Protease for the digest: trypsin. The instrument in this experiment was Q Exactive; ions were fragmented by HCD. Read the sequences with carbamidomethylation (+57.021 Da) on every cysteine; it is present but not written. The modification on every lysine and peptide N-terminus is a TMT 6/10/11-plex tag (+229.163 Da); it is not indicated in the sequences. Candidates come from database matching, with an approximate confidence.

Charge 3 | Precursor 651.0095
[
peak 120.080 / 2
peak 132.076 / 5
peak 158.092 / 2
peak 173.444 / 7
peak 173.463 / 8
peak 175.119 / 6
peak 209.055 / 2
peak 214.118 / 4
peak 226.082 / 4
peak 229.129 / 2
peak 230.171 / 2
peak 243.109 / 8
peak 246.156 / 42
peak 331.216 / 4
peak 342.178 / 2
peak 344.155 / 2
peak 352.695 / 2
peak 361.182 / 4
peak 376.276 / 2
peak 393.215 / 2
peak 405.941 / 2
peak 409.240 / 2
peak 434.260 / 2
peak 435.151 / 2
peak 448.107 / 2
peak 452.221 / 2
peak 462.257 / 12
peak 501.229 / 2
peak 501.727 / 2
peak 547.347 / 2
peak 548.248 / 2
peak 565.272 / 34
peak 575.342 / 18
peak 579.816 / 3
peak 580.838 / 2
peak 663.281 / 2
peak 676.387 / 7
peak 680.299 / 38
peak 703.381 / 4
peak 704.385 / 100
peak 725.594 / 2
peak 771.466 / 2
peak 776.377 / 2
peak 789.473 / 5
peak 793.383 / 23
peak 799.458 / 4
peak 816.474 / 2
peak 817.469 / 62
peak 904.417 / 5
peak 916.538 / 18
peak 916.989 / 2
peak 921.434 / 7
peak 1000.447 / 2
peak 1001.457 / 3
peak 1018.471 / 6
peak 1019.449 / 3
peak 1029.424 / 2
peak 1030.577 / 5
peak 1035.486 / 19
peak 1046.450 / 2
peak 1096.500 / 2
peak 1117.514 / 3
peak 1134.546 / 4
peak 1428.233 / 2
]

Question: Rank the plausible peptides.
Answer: TMLEIVNQLDGFDAR
Assignment confidence: 99%

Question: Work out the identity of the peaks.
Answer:
* 175.119 = y1
* 246.156 = y2
* 361.182 = y3
* 565.272 = y5
* 680.299 = y6
* 793.383 = y7
* 921.434 = y8
* 1035.486 = y9
* 1134.546 = y10
* 331.216 = b1
* 462.257 = b2
* 575.342 = b3
* 704.385 = b4
* 817.469 = b5
* 916.538 = b6
* 1030.577 = b7
* 158.092 = y1-NH3
* 229.129 = y2-NH3
* 344.155 = y3-NH3
* 548.248 = y5-NH3
* 904.417 = y8-NH3
* 452.221 = y8-H2O 2+
* 1117.514 = y10-NH3
* 799.458 = b5-H2O
* 434.260 = a2
* 547.347 = a3
* 676.387 = a4
* 789.473 = a5
* 214.118 = internal VN
* 243.109 = internal NQ
* 342.178 = internal VNQ
* 435.151 = internal DGFD
* 120.080 = imm(F)
* 230.171 = cleaved tag

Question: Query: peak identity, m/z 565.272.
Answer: For m/z 565.272, the assignment is y5: the last 5 residues (GFDAR), charge 1+.

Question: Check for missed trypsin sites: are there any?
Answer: Zero.

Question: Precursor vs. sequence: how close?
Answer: The theoretical value, m/z 651.0101, yields a relative error of -0.9 ppm.

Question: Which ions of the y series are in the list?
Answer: y1, y2, y3, y5, y6, y7, y8, y9 and y10.